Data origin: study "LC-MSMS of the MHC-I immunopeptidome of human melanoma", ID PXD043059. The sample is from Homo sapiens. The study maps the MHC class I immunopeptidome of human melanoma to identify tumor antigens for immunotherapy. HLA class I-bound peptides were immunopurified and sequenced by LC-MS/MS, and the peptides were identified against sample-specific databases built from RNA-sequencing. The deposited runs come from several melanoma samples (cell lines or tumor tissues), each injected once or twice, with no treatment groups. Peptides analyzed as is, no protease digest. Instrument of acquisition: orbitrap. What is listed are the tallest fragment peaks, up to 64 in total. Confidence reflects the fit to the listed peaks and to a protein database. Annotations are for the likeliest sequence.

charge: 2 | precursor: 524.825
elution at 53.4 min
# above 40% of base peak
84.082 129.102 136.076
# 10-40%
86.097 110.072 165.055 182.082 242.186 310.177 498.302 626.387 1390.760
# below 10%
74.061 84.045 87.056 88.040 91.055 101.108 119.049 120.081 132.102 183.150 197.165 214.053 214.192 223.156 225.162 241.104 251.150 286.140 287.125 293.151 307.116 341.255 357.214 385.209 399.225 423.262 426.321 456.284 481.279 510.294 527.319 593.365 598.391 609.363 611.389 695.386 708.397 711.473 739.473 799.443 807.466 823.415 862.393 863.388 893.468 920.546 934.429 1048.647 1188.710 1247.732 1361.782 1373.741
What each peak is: 182.082 -> y1 +Y, 310.177 -> y2 +K, 423.262 -> y3 +I, 593.365 -> y5 +AV, 708.397 -> y6 +D, 807.466 -> y7 +V, 920.546 -> y8 +I, 242.186 -> b2 +KI, 341.255 -> b3 +V, 456.284 -> b4 +D, 527.319 -> b5 +A, 626.387 -> b6 +V, 739.473 -> b7 +I, 293.151 -> y2-NH3, 225.162 -> b2-NH3, 510.294 -> b5-NH3, 609.363 -> b6-NH3, 101.108 -> a1, 214.192 -> a2, 598.391 -> a6, 711.473 -> a7, 1048.647 -> prec, 286.140 -> int. VDA, 385.209 -> int. VDAV, 399.225 -> int. IVDA, 84.082 -> K-NH3 immonium, 86.097 -> L/I immonium, 88.040 -> D immonium, 136.076 -> Y immonium
Interpretation: KIVDAVIKY
Certainty: 99%
Lower-ranked matches: none
Modified residues: none
Elemental formula: C50H85N11O13
Calculated mass: 1047.6328 Da
Backbone bonds with an ion: 8 of 8
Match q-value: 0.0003
Protein: SWI/SNF-related matrix-associated actin-dependent regulator of chromatin subfamily A member 4 (SMARCA4, P51532)
Protein's organism: Homo sapiens